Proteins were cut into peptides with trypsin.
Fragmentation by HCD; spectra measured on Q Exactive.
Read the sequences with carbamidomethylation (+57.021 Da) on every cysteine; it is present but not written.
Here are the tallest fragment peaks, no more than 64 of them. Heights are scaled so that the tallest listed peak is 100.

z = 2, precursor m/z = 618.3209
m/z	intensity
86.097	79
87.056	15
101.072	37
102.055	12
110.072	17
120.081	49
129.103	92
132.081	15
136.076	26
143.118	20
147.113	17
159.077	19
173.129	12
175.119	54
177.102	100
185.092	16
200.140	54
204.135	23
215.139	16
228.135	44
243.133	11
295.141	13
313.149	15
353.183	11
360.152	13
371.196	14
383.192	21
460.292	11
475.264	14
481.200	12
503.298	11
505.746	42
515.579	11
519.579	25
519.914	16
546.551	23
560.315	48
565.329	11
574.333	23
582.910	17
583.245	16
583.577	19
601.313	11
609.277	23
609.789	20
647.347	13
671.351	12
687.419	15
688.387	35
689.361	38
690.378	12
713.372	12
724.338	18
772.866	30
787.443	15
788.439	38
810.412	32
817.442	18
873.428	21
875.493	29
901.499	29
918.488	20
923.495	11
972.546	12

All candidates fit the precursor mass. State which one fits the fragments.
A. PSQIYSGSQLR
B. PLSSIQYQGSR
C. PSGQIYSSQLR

A, sequence PSQIYSGSQLR.

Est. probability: 0.99
Annotation:
86.097 → imm L/I
101.072 → imm Q
136.076 → imm Y
175.119 → y1
185.092 → b2
295.141 → b3-H2O
313.149 → b3
360.152 → int SGSQ
503.298 → y4
560.315 → y5
647.347 → y6
810.412 → y7
923.495 → y8